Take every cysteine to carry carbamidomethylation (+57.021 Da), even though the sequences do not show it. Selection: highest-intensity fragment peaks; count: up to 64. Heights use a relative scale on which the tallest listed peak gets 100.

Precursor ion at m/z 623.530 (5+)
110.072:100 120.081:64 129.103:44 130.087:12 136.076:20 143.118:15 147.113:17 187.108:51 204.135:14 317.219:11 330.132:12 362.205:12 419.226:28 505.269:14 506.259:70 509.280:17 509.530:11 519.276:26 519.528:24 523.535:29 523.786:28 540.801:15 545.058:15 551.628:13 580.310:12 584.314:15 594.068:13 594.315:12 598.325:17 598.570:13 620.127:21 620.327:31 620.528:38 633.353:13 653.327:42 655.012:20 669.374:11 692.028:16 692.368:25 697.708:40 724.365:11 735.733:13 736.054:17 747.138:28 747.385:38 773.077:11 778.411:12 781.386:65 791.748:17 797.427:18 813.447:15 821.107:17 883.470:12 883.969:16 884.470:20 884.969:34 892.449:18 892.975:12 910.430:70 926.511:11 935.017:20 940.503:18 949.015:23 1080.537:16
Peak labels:
  147.113 y1 +K
  362.205 y4 +SGA
  419.226 y5 +G
  506.259 y6 +S
  653.327 y7 +F
  724.365 y8 +A
  781.386 y9 +G
  910.430 y10 +E
  1080.537 y12 +GI
  949.015 b15(2+)
  697.708 b17(3+) +HG
  778.411 b19(3+) +IE
  797.427 b20(3+) +G
  821.107 b21(3+) +A
  129.103 y1-H2O
  130.087 y1-NH3
  584.314 b5-NH3
  883.470 b14-H2O(2+)
  883.969 b14-NH3(2+)
  940.503 b15-NH3(2+)
  620.127 parent-NH3(5+)
  110.072 immonium H
  120.081 immonium F
  136.076 immonium Y
  620.327 parent-NH3(5+) M+1
  620.528 parent-NH3(5+) M+2
  884.470 b14-NH3(2+) M+1
  884.969 b14-NH3(2+) M+2
Leading candidate: KDILMHRWRYPSLSLHGIEGAFSGSGAK
How sure: 90%
Modified residues: none | Theoretical neutral mass: 3112.6029 Da | Bond coverage: 11 of 27 | From protein: Cytosolic non-specific dipeptidase (CNDP2, Q96KP4) | Protein's organism: Homo sapiens | Neutral mass: 3112.614 Da | Stretches of unproven order: K1-L15, S25-A27

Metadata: This one is from Homo sapiens. Digestion enzyme: trypsin. Which fragmentation method? HCD.